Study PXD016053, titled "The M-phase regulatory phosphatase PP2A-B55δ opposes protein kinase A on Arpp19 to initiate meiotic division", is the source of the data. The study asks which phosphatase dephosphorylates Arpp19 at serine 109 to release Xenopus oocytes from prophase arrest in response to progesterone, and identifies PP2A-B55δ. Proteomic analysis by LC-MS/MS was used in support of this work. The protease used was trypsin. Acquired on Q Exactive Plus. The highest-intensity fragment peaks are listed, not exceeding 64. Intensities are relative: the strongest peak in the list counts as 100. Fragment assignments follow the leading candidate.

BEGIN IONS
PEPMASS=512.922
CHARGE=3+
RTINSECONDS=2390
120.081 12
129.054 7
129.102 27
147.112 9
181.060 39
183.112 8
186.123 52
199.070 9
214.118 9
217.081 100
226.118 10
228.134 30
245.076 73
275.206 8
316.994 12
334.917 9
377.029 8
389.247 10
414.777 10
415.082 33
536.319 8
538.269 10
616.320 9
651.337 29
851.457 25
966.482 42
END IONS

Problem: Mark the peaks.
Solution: {"147.112": "y_1 +K", "275.206": "y_2 +K", "389.247": "y_3 +N", "536.319": "y_4 +F", "651.337": "y_5 +D", "851.457": "y_7 +SL", "966.482": "y_8 +D", "245.076": "b_2 +DE", "129.102": "y_1-H2O", "217.081": "a_2", "186.123": "int(NV-CO)", "214.118": "int(NV)", "228.134": "int(IN)", "120.081": "Imm-F"}

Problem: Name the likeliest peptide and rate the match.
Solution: DEINVDSLDFNKK
Conf.: 0.99
Could also be: none

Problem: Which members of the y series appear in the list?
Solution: y1, y2, y3, y4, y5, y7 and y8.

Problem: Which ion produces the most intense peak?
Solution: m/z 217.081 corresponds to a_2, i.e. the first 2 residues (DE), charge 1+, minus CO.

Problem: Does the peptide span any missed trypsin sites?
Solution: 1, C-terminal to K12.

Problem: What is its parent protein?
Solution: Serine/threonine-protein phosphatase 2A 55 kDa regulatory subunit B delta isoform (ppp2r2d, Q7ZX64), residues 406 to 418 (shared; other genes: 2).